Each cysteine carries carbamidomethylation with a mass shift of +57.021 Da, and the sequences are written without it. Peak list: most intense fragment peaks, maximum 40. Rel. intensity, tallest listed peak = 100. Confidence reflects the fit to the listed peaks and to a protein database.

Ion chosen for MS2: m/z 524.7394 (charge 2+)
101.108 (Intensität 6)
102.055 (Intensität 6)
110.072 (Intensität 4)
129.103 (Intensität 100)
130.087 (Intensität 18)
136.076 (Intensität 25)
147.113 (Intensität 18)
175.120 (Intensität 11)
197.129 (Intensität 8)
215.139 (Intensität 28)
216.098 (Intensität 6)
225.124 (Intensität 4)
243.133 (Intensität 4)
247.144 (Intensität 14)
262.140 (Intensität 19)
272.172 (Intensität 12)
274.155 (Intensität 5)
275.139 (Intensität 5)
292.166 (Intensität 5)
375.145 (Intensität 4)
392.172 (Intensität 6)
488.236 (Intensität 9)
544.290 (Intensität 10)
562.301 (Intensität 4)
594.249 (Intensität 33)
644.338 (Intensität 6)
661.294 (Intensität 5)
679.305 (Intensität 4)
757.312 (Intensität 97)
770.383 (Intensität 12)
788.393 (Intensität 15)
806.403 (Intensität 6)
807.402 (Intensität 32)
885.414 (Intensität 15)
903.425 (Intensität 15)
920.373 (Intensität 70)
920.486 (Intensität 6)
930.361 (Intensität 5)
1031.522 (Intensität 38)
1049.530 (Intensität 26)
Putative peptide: KYYAMGCR
Conf.: near certain, 99%
Other candidates: none in contention
Modified residues: only the fixed ones | Calculated monoisotopic mass: 1047.4630 Da | Precursor mass error: +1.2 ppm | Matched intensity: 37% | Cleavages seen: 5 of 7 | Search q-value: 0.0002 | Protein: Fructose-bisphosphate aldolase, glycosomal (ALD, P07752) | Organism: Trypanosoma brucei | Order not shown by the fragments: A4-M5, G6-C7
Identified fragments: 101.108: a1; 136.076: immonium Y; 175.120: y1; 274.155: b2-H2O; 275.139: b2-NH3; 292.166: b2; 375.145: y3-NH3; 392.172: y3; 594.249: y5; 757.312: y6; 920.373: y7

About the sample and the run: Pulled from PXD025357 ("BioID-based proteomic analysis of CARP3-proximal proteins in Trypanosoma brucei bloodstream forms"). The sample was prepared from Trypanosoma brucei. Conditions of this sample: material: cells; time: bloodstream form. Proteolysis: trypsin. Instrument for these spectra: Q Exactive. Charge deconvolution was applied to those fragments whose charge was readable.